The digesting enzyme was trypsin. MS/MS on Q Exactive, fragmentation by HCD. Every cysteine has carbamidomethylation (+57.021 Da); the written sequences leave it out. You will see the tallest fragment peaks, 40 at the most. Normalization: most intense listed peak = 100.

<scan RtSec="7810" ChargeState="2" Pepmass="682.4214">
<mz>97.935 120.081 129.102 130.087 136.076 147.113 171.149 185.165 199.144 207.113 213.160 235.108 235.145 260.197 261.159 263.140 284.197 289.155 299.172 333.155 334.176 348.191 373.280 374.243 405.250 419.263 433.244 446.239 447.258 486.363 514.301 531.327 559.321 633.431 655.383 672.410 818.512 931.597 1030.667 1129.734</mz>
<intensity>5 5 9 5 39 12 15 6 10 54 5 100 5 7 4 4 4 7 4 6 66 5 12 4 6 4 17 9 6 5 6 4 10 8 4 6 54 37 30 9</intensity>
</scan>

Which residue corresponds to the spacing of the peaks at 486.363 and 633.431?
The spacing of 147.068 matches phenylalanine (F), whose residue mass is 147.068.

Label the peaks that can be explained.
  235.108 b2+
  334.176 b3+
  207.113 a2+
  818.512 y7+
  136.076 Y immonium
  931.597 y8+
  1030.667 y9+
  433.244 b4+
  171.149 internal-VV-CO
  373.280 y3+
  147.113 y1+
  199.144 internal-VV
  446.239 internal-LGQF
  129.102 y1-H2O+
  1129.734 y10+
  633.431 y5+
  260.197 y2+
  185.165 internal-VL-CO
  333.155 internal-GQF
  405.250 a4+
  486.363 y4+
  130.087 y1-NH3+
  213.160 internal-VL
  120.081 F immonium
  235.145 internal-YV-CO
  261.159 internal-FL
  374.243 internal-FLL
  263.140 internal-YV
  299.172 internal-LGQ

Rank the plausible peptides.
AYVVLGQFLLLK
Estimated confidence: very high, 99%

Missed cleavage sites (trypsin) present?
No missed cleavages.

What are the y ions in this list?
y1, y2, y3, y4, y5, y7, y8, y9 and y10.